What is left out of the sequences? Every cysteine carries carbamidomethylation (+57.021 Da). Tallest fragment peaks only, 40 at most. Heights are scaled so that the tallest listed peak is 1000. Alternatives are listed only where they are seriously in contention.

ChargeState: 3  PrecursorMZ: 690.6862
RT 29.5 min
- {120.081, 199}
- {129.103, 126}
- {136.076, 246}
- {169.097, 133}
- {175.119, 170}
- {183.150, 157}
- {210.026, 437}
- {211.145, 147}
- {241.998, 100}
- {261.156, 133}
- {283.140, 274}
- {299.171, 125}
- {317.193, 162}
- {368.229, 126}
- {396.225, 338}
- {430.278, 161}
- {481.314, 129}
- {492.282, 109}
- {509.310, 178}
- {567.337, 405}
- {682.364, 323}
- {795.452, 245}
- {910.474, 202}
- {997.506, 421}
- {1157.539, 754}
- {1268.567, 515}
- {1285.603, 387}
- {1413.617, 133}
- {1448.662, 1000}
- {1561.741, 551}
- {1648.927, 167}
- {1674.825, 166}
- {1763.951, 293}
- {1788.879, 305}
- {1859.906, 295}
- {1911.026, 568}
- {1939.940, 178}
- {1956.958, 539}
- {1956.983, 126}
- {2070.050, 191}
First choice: LPANLLYQCSDIDHLAAR
How sure: high
Modified residues: only the fixed ones; Formula: C90H144N26O28S; Theoretical neutral mass: 2069.0364 Da; Precursor error: +0.2 ppm; Observed mass: 2069.037 Da
Marked peaks: 136.076 = imm. Y, 169.097 = int PA, 175.119 = y1, 183.150 = a2, 211.145 = b2, 283.140 = int PAN, 299.171 = int ANL, 317.193 = y3, 368.229 = a4, 396.225 = b4, 430.278 = y4, 481.314 = a5, 492.282 = b5-NH3, 509.310 = b5, 567.337 = y5, 682.364 = y6, 795.452 = y7, 910.474 = y8, 997.506 = y9, 1157.539 = y10, 1268.567 = y11-NH3, 1285.603 = y11, 1448.662 = y12, 1561.741 = y13, 1674.825 = y14, 1788.879 = y15, 1859.906 = y16, 1939.940 = y17-NH3, 1956.958 = y17, 2070.050 = p

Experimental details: Sample origin: Acanthamoeba castellanii str. Neff. Proteolysis was carried out with trypsin.